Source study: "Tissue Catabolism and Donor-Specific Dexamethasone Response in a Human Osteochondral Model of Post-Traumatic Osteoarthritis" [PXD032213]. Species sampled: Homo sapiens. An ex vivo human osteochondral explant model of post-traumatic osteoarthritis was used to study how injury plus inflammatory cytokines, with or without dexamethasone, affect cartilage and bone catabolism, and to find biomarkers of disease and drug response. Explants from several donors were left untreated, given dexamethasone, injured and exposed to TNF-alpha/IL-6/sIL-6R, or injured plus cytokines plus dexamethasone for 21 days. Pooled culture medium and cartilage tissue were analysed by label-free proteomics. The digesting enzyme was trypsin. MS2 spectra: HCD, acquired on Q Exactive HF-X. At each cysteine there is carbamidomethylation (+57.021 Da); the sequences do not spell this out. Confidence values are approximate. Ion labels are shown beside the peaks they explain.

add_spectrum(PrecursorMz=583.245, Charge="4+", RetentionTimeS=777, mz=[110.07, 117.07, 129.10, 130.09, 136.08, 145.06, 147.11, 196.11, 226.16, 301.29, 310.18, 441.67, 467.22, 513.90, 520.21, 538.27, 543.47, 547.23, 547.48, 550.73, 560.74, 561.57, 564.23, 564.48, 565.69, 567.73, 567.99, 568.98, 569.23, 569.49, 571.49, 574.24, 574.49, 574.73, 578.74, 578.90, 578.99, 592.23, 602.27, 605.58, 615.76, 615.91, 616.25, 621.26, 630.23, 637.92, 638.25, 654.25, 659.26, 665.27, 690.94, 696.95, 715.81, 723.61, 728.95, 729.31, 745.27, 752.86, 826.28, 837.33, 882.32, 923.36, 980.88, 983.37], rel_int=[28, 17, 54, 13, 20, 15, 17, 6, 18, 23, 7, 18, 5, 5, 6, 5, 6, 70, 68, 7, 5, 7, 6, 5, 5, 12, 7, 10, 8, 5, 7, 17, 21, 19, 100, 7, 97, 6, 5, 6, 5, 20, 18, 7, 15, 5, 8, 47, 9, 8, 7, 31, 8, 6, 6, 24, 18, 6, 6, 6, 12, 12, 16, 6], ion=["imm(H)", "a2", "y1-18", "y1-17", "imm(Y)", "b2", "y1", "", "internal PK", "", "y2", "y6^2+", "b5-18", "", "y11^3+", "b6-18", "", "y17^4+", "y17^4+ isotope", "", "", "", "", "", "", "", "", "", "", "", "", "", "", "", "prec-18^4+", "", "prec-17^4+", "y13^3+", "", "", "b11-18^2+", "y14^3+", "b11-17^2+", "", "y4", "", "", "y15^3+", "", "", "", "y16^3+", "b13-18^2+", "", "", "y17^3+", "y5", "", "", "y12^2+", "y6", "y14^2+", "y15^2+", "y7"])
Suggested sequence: GSPKDATDRCCVTHDCCYK - 0.99
Chemical formula: C91H144N30O34S4
Theoretical neutral mass: 2328.9344 Da
Explained intensity: 75%
Cleavages seen: 13 of 18
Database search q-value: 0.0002
Measured neutral mass: 2328.951 Da
Residues the ladder does not order: G1-S2, R9-V12